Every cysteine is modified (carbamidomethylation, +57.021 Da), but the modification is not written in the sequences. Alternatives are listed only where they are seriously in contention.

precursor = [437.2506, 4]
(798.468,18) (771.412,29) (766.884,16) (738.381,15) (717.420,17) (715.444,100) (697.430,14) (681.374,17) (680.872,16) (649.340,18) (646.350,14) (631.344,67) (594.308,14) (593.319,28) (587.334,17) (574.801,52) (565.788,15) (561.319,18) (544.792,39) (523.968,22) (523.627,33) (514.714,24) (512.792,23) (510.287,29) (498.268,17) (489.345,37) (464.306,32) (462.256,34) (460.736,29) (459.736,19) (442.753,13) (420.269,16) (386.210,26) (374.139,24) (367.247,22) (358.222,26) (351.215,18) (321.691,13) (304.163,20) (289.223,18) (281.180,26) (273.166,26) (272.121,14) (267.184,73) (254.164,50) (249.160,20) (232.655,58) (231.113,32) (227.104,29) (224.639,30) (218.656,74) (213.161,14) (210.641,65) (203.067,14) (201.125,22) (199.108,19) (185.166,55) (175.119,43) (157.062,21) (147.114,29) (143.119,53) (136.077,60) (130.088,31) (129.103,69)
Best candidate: LPRPPPPEM(ox)PESLK(me)K (favoured, 80%) / LPRPPPP(ox)EMPESLK(me)K (outside chance, 5%)
Too few site-determining ions to place the modification firmly.
From protein: Solute carrier family 25 member 3 (SLC25A3, Q00325)
Species: Homo sapiens
Fragment matches for the first candidate: 147.114 is y1 +K, 289.223 is y2 +K(me), 489.345 is y4 +SL, 715.444 is y6 +PE, 358.222 is y6++, 544.792 is y9++ +PEM(ox), 593.319 is y10++ +P, 367.247 is b3 +LPR, 464.306 is b4 +P, 232.655 is b4++, 281.180 is b5++ +P, 442.753 is b8++ +PPE, 129.103 is y1-H2O, 130.088 is y1-NH3, 697.430 is y6-H2O, 512.792 is y9-CH4SO++, 561.319 is y10-CH4SO++, 681.374 is y12-H2O++, 175.119 is b3-H2O++, 351.215 is internal-PRP, 374.139 is internal-PEM(ox)

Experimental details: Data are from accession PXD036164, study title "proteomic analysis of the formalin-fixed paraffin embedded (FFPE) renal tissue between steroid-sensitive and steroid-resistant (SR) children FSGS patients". In terms of species, the sample is from Homo sapiens. Conditions of this sample: material: kidney biopsy, formalin-fixed paraffin-embedded; clinical group: focal segmental glomerulosclerosis (children). The protein sample was treated with trypsin for digestion. Acquisition details: instrument Q Exactive HF, fragmentation HCD.